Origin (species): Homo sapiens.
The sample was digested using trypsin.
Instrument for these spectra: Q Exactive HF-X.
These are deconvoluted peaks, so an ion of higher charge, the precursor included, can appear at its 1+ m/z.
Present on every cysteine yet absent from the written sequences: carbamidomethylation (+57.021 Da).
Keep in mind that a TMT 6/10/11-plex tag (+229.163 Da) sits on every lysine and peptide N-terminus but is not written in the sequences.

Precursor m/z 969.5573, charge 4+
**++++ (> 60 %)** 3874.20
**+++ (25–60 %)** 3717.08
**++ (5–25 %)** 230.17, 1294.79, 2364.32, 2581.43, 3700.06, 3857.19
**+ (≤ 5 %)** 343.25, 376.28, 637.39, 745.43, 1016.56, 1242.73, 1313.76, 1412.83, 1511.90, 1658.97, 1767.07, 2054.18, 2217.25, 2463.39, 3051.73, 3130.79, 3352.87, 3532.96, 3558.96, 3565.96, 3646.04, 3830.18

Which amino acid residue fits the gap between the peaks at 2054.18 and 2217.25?
Delta = 163.07; match: tyrosine (Y) (residue mass 163.06).

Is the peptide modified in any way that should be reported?
No modifications to list.

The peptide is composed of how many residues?
It has 26 residues.

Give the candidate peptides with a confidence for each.
IISSDRDLLAVVFYGTEKDKNSVNFK (near certain, 99%)

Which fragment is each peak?
intact tag at 230.17, b1 at 343.25, y1 at 376.28, y3 at 637.39, b5 at 745.43, b7 at 1016.56, b9 at 1242.73, y7 at 1294.79, b10 at 1313.76, b11 at 1412.83, b12 at 1511.90, b13 at 1658.97, y9 at 1767.07, y12 at 2054.18, y13 at 2217.25, y14 at 2364.32, y15 at 2463.39, b19 at 2581.43, y21 at 3130.79, b24 at 3352.87, y25 at 3532.96

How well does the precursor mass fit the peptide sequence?
Theory gives m/z 969.5577; the error is then -0.4 ppm.

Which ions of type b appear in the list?
b1, b5, b7, b9, b10, b11, b12, b13, b19 and b24.

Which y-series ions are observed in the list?
y1, y3, y7, y9, y12, y13, y14, y15, y21 and y25.